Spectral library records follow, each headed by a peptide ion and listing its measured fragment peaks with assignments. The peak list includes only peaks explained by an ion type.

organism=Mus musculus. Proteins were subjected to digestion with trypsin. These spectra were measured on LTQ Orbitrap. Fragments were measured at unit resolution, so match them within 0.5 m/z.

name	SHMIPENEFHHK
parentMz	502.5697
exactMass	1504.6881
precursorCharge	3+
m/e & rel_int & assignment \\
225.17 & 47 & b2 \\
284.32 & 7 & y2 \\
356.28 & 29 & b3 \\
406.29 & 27 & y6(2+) \\
421.15 & 19 & y3 \\
422.06 & 6 & y3 M+1 \\
469.30 & 42 & b4 \\
470.24 & 10 & b4 M+1 \\
510.30 & 32 & y8-H2O(2+) \\
519.45 & 73 & y8(2+) \\
575.80 & 22 & y9(2+) \\
632.49 & 65 & y10-H2O(2+) \\
641.47 & 100 & y10(2+) \\
680.35 & 17 & b11(2+) or y5-NH3 \\
938.41 & 8 & b8 \\
1037.49 & 10 & y8 \\
$$$$
Confidence: 99%